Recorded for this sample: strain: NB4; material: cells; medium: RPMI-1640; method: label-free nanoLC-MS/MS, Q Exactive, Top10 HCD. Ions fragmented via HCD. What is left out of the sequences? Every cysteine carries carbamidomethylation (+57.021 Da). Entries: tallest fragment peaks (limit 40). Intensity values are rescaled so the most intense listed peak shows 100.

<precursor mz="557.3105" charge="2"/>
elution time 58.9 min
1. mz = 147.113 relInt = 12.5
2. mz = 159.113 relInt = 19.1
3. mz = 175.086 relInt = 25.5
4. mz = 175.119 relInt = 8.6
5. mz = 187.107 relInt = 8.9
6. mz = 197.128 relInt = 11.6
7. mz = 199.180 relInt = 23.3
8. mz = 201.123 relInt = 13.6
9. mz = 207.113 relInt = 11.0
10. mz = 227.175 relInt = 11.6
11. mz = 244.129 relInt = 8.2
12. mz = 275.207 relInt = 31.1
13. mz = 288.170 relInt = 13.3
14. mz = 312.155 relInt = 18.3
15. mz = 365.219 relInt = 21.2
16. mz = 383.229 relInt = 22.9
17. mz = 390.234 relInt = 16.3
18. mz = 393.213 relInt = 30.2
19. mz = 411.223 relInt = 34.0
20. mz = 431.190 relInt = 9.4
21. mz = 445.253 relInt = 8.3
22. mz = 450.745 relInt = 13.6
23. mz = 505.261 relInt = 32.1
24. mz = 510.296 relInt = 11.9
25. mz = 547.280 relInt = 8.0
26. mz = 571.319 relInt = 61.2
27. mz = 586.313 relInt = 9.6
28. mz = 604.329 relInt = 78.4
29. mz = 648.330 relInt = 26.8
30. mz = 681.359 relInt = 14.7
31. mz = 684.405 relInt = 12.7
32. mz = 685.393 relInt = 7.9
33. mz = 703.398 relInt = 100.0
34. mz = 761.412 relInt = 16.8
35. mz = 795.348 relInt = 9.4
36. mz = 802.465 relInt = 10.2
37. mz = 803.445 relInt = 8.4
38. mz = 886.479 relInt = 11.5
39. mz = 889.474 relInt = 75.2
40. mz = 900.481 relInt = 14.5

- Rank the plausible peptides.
  * (-17.03)-QLSVVVDDKK	firm, 99%

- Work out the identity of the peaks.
  147.113 y1 | 275.207 y2 | 390.234 y3 | 505.261 y4 | 604.329 y5 | 703.398 y6 | 802.465 y7 | 445.253 y8(2+) | 312.155 b3 | 411.223 b4 | 510.296 b5 | 586.313 y5-H2O | 685.393 y6-H2O | 207.113 b2-H2O | 393.213 b4-H2O | 197.128 a2 | 383.229 a4 | 159.113 SV-CO internal | 187.107 SV internal | 201.123 LS internal | 244.129 DK internal

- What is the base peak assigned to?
  What appears at m/z 703.398 is y6, namely the last 6 residues (VVDDKK), charge 1+.

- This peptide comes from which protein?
  DNA (cytosine-5)-methyltransferase 1 (DNMT1, P26358), residues 1340 to 1349.

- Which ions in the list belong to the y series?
  y1, y2, y3, y4, y5, y6, y7 and y8.

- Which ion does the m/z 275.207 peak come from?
  The peak at m/z 275.207 is the ion y2, which here means the last 2 residues (KK), charge 1+.